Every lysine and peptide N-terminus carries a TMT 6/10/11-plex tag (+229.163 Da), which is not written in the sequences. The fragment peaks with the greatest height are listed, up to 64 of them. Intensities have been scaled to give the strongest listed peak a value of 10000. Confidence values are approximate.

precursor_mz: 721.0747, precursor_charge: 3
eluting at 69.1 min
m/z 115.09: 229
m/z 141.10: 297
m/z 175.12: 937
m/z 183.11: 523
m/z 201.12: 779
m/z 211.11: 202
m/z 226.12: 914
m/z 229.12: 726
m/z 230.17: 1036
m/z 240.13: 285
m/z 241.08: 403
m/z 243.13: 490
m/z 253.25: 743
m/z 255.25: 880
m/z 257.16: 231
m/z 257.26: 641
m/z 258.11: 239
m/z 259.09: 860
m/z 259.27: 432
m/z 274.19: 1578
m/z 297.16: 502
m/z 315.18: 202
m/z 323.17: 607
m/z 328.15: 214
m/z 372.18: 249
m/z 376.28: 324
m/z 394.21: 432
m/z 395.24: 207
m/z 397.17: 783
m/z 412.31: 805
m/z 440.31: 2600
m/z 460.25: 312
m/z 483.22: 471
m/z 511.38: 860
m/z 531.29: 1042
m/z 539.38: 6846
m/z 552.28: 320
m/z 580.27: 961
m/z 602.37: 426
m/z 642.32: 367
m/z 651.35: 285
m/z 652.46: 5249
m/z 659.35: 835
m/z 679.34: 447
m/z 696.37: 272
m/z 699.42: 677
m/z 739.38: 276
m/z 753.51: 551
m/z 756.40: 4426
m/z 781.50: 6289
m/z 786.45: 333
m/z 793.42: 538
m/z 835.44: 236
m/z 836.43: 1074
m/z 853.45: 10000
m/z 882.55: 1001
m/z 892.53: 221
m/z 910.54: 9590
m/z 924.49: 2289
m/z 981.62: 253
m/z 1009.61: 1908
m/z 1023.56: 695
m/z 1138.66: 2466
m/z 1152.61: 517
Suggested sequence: PLVIEEVEVAPPQAGEVR
Posterior probability: 99%
PTMs: only the fixed ones
Formula: C94[13C]4H162N23[15N]O30
Error: +1.4 ppm
Matched intensity: 89%
Measured neutral mass: 2160.202 Da
Residues the ladder does not order: P1-L2, G15-E16
Explained peaks: 175.12: y1 +R, 274.19: y2 +V, 460.25: y4 +GE, 531.29: y5 +A, 659.35: y6 +Q, 756.40: y7 +P, 853.45: y8 +P, 924.49: y9 +A, 1023.56: y10 +V, 1152.61: y11 +E, 440.31: b2 +PL, 539.38: b3 +V, 652.46: b4 +I, 781.50: b5 +E, 910.54: b6 +E, 1009.61: b7 +V, 1138.66: b8 +E, 257.16: y2-NH3, 642.32: y6-NH3, 739.38: y7-NH3, 835.44: y8-H2O, 836.43: y8-NH3, 892.53: b6-H2O, 412.31: a2, 511.38: a3, 753.51: a5, 882.55: a6, 981.62: a7, 201.12: EV-CO internal, 211.11: EV-H2O internal, 226.12: PQ internal, 229.12: EV internal, 241.08: EE-H2O internal, 243.13: IE internal, 258.11: AGE internal, 259.09: EE internal, 297.16: PQA internal, 323.17: PPQ internal, 372.18: IEE internal, 394.21: APPQ internal, 483.22: PQAGE internal, 580.27: PPQAGE internal, 230.17: whole tag

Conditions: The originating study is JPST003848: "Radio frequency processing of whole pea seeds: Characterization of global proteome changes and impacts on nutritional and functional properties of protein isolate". Taxonomy: Lathyrus oleraceus subsp. oleraceus. Experimental condition: material: seed protein isolate. The enzyme used for digestion was trypsin. Run on Q Exactive.